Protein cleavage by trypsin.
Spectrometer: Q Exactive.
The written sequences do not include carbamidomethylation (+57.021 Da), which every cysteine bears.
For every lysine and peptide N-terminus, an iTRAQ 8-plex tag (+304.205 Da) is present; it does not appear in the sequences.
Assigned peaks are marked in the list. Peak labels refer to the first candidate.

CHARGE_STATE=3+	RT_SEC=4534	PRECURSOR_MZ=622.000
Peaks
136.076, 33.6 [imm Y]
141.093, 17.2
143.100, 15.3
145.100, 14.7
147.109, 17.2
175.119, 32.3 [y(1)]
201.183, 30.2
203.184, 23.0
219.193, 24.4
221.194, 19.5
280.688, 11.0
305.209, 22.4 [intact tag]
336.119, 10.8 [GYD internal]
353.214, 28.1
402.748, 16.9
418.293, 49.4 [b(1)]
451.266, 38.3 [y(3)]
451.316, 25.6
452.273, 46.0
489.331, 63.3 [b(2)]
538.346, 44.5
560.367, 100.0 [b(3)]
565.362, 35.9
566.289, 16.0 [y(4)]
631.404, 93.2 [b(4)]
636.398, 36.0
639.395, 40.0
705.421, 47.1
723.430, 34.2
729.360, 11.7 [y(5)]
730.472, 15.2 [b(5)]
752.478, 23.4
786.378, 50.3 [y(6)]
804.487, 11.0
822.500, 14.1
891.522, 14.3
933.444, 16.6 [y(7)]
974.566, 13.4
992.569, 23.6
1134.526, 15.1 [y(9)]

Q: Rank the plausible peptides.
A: LAAAVSNFGYDLYR
Chance of being right: 99%
Competing matches: none
Probably co-isolated: FLASVSTVLTSK (3+), giving y(1) = 451.316; y(2) = 538.346; b(2) = 565.362; b(3) = 636.398; y(3) = 639.395; b(4) = 723.430; y(4) = 752.478; b(5) = 822.500